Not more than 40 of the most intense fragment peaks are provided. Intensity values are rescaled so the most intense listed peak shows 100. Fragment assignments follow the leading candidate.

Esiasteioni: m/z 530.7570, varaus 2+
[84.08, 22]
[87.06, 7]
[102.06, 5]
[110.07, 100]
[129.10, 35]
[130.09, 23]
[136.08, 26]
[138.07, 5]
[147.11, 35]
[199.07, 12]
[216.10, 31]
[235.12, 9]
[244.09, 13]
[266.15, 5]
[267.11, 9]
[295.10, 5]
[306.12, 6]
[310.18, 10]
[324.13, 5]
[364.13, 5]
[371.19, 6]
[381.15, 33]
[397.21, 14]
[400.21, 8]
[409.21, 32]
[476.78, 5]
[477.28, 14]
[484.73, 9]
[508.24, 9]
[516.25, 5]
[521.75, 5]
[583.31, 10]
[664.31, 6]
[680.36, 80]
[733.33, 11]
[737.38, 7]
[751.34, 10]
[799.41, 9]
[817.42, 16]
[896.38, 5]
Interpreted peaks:
m/z 147.11: y1
m/z 310.18: y2
m/z 397.21: y3
m/z 583.31: y5
m/z 680.36: y6
m/z 817.42: y7
m/z 409.21: y7 2+
m/z 244.09: b2
m/z 381.15: b3
m/z 664.31: b6
m/z 751.34: b7
m/z 129.10: y1-H2O
m/z 130.09: y1-NH3
m/z 799.41: y7-H2O
m/z 400.21: y7-H2O 2+
m/z 733.33: b7-H2O
m/z 896.38: b8-H2O
m/z 87.06: a1
m/z 216.10: a2
m/z 521.75: prec-H2O 2+
m/z 235.12: internal-HP
m/z 267.11: internal-EH
m/z 371.19: internal-PSVS
m/z 84.08: immonium K-NH3
m/z 102.06: immonium E
m/z 110.07: immonium H
m/z 136.08: immonium Y
Sequence: (+57.02)-GEHPSVSYK (confidence 65%); alternatively GE(+57.02)HPSVSYK (confidence 10%); alternatively something unlisted (confidence 25%)

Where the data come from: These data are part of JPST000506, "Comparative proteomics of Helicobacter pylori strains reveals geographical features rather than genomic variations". The sample: organism: Helicobacter pylori. Digested with trypsin.